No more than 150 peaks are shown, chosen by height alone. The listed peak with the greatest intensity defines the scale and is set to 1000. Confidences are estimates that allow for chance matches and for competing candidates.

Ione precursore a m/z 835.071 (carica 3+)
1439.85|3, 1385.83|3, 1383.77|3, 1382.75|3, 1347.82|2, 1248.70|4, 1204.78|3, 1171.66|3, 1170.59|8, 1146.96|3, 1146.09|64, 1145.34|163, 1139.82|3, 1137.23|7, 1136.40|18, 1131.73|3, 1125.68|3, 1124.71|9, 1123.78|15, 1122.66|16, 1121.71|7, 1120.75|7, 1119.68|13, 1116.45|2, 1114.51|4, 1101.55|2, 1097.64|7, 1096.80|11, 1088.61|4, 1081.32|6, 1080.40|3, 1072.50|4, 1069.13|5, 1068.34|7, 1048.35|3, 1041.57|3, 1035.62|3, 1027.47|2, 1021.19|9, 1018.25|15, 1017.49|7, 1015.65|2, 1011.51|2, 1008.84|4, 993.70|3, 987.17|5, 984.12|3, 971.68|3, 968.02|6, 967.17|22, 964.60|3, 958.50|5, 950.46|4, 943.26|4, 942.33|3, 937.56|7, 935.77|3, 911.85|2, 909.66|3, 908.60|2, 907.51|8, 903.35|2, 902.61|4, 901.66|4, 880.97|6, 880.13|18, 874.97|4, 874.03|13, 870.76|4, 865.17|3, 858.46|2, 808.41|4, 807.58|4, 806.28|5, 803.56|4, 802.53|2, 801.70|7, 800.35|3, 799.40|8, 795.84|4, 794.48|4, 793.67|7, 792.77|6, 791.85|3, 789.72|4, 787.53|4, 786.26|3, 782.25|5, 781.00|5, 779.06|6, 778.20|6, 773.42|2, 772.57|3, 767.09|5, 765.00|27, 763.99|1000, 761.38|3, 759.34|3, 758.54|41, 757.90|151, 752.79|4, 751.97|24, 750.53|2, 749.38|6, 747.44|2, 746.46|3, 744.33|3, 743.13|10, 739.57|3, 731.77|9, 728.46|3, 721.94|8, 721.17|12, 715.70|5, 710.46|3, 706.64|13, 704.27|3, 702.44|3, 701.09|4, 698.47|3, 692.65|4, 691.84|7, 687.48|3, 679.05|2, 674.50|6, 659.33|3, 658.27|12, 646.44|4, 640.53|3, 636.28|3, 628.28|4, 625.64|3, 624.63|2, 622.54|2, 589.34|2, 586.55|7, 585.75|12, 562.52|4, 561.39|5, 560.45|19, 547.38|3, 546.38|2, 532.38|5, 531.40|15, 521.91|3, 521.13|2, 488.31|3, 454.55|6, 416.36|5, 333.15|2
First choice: TLPGTTWDFHVEPDNFN(+0.98)DRLK - 55%; TLPGTTWDFHVEPDN(+0.98)FNDRLK - 30%; anything else - 15%
Localization is not certain.
Species: Mesomycoplasma hyopneumoniae
Peak annotations, taking the likeliest candidate:
- y15^2+, 967.17
- y19^2+, 1145.34
- y19^3+, 763.99
- y19-18^3+, 757.90

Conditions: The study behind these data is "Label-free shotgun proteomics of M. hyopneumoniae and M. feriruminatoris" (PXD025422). The study covers Mesomycoplasma hyopneumoniae 232 and Mycoplasma feriruminatoris. Proteins were subjected to digestion with trypsin. Run on LTQ Orbitrap Velos, fragmented with CID. Fragments were measured at unit resolution, so match them within 0.5 m/z.